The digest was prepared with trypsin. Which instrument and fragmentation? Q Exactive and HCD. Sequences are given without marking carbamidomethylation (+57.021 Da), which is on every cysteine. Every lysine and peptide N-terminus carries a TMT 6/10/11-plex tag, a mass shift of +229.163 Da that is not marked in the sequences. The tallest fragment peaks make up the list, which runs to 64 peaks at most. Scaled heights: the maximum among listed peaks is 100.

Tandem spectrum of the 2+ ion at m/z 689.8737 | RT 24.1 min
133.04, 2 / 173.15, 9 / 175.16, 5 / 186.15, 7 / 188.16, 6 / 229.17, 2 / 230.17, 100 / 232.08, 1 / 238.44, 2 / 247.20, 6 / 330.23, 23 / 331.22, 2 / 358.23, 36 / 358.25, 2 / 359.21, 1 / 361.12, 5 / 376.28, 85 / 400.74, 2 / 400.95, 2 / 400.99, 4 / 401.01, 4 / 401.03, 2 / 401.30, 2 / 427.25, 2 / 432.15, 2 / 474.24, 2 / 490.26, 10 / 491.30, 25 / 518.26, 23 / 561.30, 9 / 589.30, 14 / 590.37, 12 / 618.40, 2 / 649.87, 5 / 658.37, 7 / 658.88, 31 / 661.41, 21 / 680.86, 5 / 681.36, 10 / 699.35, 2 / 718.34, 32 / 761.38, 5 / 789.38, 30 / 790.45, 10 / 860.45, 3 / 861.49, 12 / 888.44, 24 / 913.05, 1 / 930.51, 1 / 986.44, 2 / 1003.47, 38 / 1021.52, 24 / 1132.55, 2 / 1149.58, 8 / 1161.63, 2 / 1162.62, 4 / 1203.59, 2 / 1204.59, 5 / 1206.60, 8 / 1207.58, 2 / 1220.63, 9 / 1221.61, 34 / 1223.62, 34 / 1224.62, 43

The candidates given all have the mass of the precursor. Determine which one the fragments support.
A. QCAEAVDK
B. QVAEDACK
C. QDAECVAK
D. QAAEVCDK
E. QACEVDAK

Answer: A
Count the b and y ions that match: 14 for A, 4 for B, 4 for C, 6 for D and 8 for E.

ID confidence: very high, 99%
Identified fragments:
- 133.04: imm(C(cam))
- 230.17: tag ion
- 232.08: int(CA)
- 330.23: a1
- 358.23: b1
- 361.12: int(CAE)
- 376.28: y1
- 432.15: int(CAEA)
- 490.26: a2
- 491.30: y2
- 518.26: b2
- 561.30: a3
- 589.30: b3
- 590.37: y3
- 661.41: y4
- 680.86: precursor-H2O 2+
- 681.36: precursor-NH3 2+
- 718.34: b4
- 761.38: a5
- 789.38: b5
- 790.45: y5
- 860.45: a6
- 861.49: y6
- 888.44: b6
- 986.44: b7-NH3
- 1003.47: b7
- 1021.52: y7